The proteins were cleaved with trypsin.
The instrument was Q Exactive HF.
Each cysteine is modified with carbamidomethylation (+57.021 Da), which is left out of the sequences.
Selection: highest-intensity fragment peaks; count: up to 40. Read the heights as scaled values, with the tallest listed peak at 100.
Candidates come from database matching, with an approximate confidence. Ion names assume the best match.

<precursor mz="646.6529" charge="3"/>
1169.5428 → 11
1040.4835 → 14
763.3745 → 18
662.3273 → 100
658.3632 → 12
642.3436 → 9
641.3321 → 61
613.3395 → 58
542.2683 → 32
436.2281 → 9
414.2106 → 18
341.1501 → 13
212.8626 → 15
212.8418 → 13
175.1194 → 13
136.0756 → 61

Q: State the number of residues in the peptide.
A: 15 residues long.

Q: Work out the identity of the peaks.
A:
| m/z | ion |
|---|---|
| 136.0756 | Imm-Y |
| 175.1194 | y1 |
| 414.2106 | b3 |
| 436.2281 | y3 |
| 542.2683 | b4 |
| 613.3395 | a5 |
| 641.3321 | b5 |
| 662.3273 | y5 |
| 763.3745 | y6 |
| 1040.4835 | y8 |

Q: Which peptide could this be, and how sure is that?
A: {"RQEQVKENYTPENFR": "secure"}

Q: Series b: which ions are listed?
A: b3, b4 and b5.

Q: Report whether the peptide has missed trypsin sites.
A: Uncut after R1 and K6; total 2.